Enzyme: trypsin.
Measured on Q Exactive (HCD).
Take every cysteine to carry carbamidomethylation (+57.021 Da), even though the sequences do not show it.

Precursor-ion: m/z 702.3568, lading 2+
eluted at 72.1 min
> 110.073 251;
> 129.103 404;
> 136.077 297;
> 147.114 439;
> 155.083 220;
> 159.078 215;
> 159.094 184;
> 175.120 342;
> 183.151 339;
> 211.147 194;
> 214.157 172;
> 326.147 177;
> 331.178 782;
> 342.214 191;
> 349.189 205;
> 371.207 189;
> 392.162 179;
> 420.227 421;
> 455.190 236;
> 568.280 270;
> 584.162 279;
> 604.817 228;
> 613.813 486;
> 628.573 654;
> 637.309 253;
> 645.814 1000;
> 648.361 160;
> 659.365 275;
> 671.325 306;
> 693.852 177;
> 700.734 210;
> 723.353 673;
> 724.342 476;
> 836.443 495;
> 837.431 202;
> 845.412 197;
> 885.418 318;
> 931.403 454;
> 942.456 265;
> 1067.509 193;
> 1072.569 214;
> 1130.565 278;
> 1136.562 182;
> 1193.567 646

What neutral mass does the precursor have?
1402.699 Da, where the mass equals 2 times (m/z − 1.00728).

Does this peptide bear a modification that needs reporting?
Yes. Modification list: oxidation on M9 and oxidation on W12.

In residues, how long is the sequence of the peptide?
The peptide has 13 residues.

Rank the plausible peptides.
LPGGNEIGM(ox)VAW(ox)K
How sure: 0.90
Runners-up: none

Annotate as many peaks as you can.
645.814: y12^2
331.178: y2-H2O
723.353: y6
1193.567: y11
836.443: y7
613.813: y12-CH4SO^2
147.114: y1
420.227: y3
129.103: y1-H2O
183.151: a2
885.418: b9
568.280: b6
637.309: y12-NH3^2
455.190: internal-PGGNE
155.083: internal-PG
349.189: y2
211.147: b2
159.094: Imm-W
326.147: internal-PGGN
693.852: parent-NH3^2

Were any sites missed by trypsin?
The peptide contains none.